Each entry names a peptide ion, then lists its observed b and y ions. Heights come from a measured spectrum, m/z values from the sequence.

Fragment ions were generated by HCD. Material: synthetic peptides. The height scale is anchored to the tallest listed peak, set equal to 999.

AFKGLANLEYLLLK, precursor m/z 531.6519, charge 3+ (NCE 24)
147.113 108 y1
219.113 107 b2
260.197 145 y2
294.679 29 b6(2+)
325.218 86 y5(2+)
347.208 24 b3
351.700 177 b7(2+)
373.281 135 y3
389.739 24 y6(2+)
408.242 174 b8(2+)
446.281 174 y7(2+)
472.764 131 b9(2+)
486.365 192 y4
503.303 67 y8(2+)
517.313 72 b5
588.350 187 b6
610.837 32 b11(2+)
649.428 999 y5
687.921 152 y12(2+)
702.393 533 b7
761.456 103 y13(2+)
778.471 738 y6
815.477 126 b8
891.555 163 y7
944.520 54 b9

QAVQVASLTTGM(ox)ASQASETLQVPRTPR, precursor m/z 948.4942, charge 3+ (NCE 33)
175.119 363 y1
200.103 509 b2
272.172 122 y2
299.171 999 b3
427.230 256 b4
626.373 135 y5
642.357 98 y11(2+)
922.968 233 y17(2+)
973.492 237 y18(2+)
1024.016 456 y19(2+)
1080.557 238 y20(2+)
1124.073 671 y21(2+)
1159.592 813 y22(2+)
1209.126 503 y23(2+)
1273.156 304 y24(2+)
1322.690 148 y25(2+)

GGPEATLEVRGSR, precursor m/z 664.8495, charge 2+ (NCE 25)
175.119 606 y1
212.103 267 b3
319.172 390 y3
341.146 109 b4
412.183 192 b5
459.262 78 y8(2+)
494.780 999 y9(2+)
513.230 125 b6
574.342 913 y5
607.828 349 y11(2+)
626.314 177 b7
636.339 148 y12(2+)
703.385 131 y6
755.357 344 b8
816.469 146 y7
917.516 82 y8
1010.527 181 b10
1154.580 206 b12

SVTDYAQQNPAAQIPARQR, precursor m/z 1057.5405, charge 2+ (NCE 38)
175.119 249 y1
187.108 157 b2
288.155 41 b3
303.178 71 y2
403.182 143 b4
459.279 7 y3
554.323 171 y10(2+)
566.246 85 b5
611.344 140 y11(2+)
627.369 168 y5
637.283 72 b6
675.373 73 y12(2+)
739.403 49 y13(2+)
740.453 47 y6
765.341 31 b7
774.921 74 y14(2+)
856.453 999 y15(2+)
868.511 33 y7
893.400 33 b8
913.966 53 y16(2+)
939.548 40 y8
964.490 53 y17(2+)
1007.443 31 b9
1107.638 151 y10
1221.681 45 y11
1349.740 24 y12

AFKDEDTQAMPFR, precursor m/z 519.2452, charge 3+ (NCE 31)
175.119 193 y1
210.124 126 y3(2+)
219.113 81 b2
275.644 26 y4(2+)
322.187 61 y2
347.208 22 b3
353.656 27 b6(2+)
404.180 82 b7(2+)
419.240 999 y3
462.235 47 b4
468.209 61 b8(2+)
503.727 33 b9(2+)
550.281 384 y4
591.277 51 b5
621.318 776 y5
669.311 51 y11(2+)
706.304 143 b6
749.376 84 y6
807.352 71 b7
850.424 11 y7
935.411 50 b8
965.451 11 y8
1006.448 79 b9

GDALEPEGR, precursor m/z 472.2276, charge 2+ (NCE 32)
173.056 98 b2
175.119 155 y1
232.140 175 y2
244.093 314 b3
357.177 77 b4
458.236 999 y4
587.278 533 y5
700.362 272 y6
771.400 71 y7

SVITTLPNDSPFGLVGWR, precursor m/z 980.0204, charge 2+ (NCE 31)
175.119 63 y1
187.108 103 b2
300.192 112 b3
361.198 25 y2
401.239 37 b4
418.220 89 y3
517.288 37 y4
624.312 20 y11(2+)
672.838 90 y12(2+)
687.394 38 y6
931.515 167 y8
1018.547 232 y9
1133.574 32 y10
1247.617 33 y11
1344.670 999 y12
1457.754 98 y13
1558.801 64 y14
1659.849 37 y15

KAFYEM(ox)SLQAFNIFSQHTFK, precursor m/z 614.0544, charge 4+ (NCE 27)
147.113 105 y1
200.139 98 b2
294.181 74 y2
320.160 20 b5(2+)
347.208 95 b3
374.193 22 y6(2+)
393.678 163 b6(2+)
395.229 60 y3
437.194 172 b7(2+)
447.231 22 y11(3+)
447.727 104 y7(2+)
493.736 32 b8(2+)
504.269 64 y8(2+)
510.271 163 b4
527.612 35 y13(3+)
532.288 109 y4
561.291 184 y9(2+)
593.284 78 b10(2+)
634.825 306 y10(2+)
639.314 285 b5
660.346 56 y5
670.343 632 y11(2+)
734.373 999 y12(2+)
747.378 376 y6
780.382 32 b13(2+)
786.349 160 b6
790.915 112 y13(2+)
834.431 150 y14(2+)
873.381 695 b7
894.447 537 y7
897.432 22 b15(2+)
986.465 176 b8
1007.531 108 y8
1114.524 29 b9
1121.574 124 y9
1268.642 94 y10

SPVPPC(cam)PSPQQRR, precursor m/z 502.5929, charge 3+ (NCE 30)
175.119 49 y1
185.092 131 b2
284.160 53 b3
294.172 4 y4(2+)
434.741 38 y7(2+)
514.756 36 y8(2+)
563.283 256 y9(2+)
611.809 999 y10(2+)
661.343 145 y11(2+)
684.390 4 y5
709.870 9 y12(2+)
868.475 11 y7

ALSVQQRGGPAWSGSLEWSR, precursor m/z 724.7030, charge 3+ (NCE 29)
175.119 66 y1
185.128 274 b2
262.151 28 y2
272.160 154 b3
371.229 24 b4
448.230 132 y3
449.249 35 b9(2+)
497.775 32 b10(2+)
499.287 15 b5
533.294 39 b11(2+)
554.265 43 y9(2+)
577.273 185 y4
626.333 54 b12(2+)
638.309 55 y11(2+)
669.849 49 b13(2+)
690.357 97 y5
698.360 40 b14(2+)
773.381 111 y14(2+)
777.389 135 y6
783.447 52 b7
798.418 20 b16(2+)
834.410 453 y7
837.411 270 y15(2+)
840.469 33 b8
897.490 128 b9
901.440 543 y16(2+)
921.442 634 y8
950.974 278 y17(2+)
994.490 999 y18(2+)
999.495 22 b19(2+)
1065.580 211 b11
1107.522 215 y9
1178.559 54 y10
1251.659 35 b12

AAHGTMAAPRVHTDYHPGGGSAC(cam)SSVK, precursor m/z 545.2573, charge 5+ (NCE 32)
143.081 120 b2
147.113 391 y1
210.626 20 y4(2+)
246.181 184 y2
280.140 376 b3
285.129 19 b6(2+)
290.642 122 y5(2+)
320.647 18 b7(2+)
326.160 65 y6(2+)
333.213 175 y3
337.162 94 b4
369.676 28 y7(2+)
400.873 25 b12(3+)
420.245 602 y4
438.210 107 b5
455.208 16 y10(2+)
472.898 82 b14(3+)
482.743 91 b10(2+)
503.735 999 y11(2+)
527.253 49 b15(3+)
532.277 72 b11(2+)
569.250 152 b6
572.264 65 y12(2+)
572.939 137 b16(3+)
580.276 597 y5
600.806 54 b12(2+)
624.297 36 b18(3+)
638.967 52 y18(3+)
640.287 204 b7
643.304 42 b19(3+)
651.313 190 y6
653.796 84 y13(2+)
662.311 182 b20(3+)
671.318 285 y19(3+)
691.322 271 b21(3+)
694.997 107 y20(3+)
708.844 284 b14(2+)
711.309 93 y14(2+)
711.324 93 b8
715.001 150 b22(3+)
718.676 159 y21(3+)
738.345 142 y7
761.833 34 y15(2+)
762.357 104 y22(3+)
790.375 193 b15(2+)
795.367 63 y8
797.355 33 b24(3+)
852.388 160 y9
858.905 88 b16(2+)
909.409 244 y10
1006.462 242 y11
1006.474 242 y19(2+)

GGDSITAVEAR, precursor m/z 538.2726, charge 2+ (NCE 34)
115.050 78 b2
175.119 71 y1
230.077 103 b3
246.156 186 y2
317.109 148 b4
323.680 3 y6(2+)
375.199 77 y3
430.193 19 b5
474.267 128 y4
531.241 5 b6
545.304 251 y5
646.352 999 y6
759.436 159 y7
846.468 80 y8
961.495 11 y9